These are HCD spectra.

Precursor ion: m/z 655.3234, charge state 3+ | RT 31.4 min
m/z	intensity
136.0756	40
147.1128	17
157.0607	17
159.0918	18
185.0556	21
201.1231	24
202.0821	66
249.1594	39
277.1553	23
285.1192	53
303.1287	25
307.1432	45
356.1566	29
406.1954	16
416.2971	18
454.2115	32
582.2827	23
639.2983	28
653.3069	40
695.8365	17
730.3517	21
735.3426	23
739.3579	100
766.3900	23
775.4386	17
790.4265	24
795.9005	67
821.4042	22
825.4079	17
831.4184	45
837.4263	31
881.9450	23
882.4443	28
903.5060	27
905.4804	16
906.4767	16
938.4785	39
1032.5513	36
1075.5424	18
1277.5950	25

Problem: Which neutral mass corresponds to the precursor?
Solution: 1962.948 Da, obtained as 3 × (m/z − 1.00728).

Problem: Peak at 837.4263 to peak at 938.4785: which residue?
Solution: Spacing 101.0522 -> threonine (T), residue mass 101.0477.

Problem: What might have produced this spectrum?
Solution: SNTAISISDHTALAQFC[Carbamidomethyl]K
Match probability: 99%

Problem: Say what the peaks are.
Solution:
- y13(2+), 739.3579
- y14(2+), 795.9005
- b2, 202.0821
- b3-H2O, 285.1192
- y2, 307.1432
- y15(2+), 831.4184
- y5, 653.3069
- y8, 938.4785
- y3, 454.2115
- y7, 837.4263
- b4-H2O, 356.1566
- y16(2+)+i, 882.4443
- y11(2+), 639.2983
- y11, 1277.5950
- b3, 303.1287
- internal IS, 201.1231
- y16(2+), 881.9450
- y6, 766.3900
- y13-H2O(2+), 730.3517
- b2-NH3, 185.0556
- y9, 1075.5424
- y12(2+), 695.8365
- y1, 147.1128

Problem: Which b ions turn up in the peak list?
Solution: b2 and b3.

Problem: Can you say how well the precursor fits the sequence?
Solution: Calculated m/z 655.3229 implies an error of +0.7 ppm.

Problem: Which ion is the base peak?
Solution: You are looking at y13(2+) at m/z 739.3579, which corresponds to the last 13 residues (SISDHTALAQFCK), charge 2+.

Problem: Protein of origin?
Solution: Trifunctional purine biosynthetic protein adenosine-3 (GART, P22102), residues 46 to 63.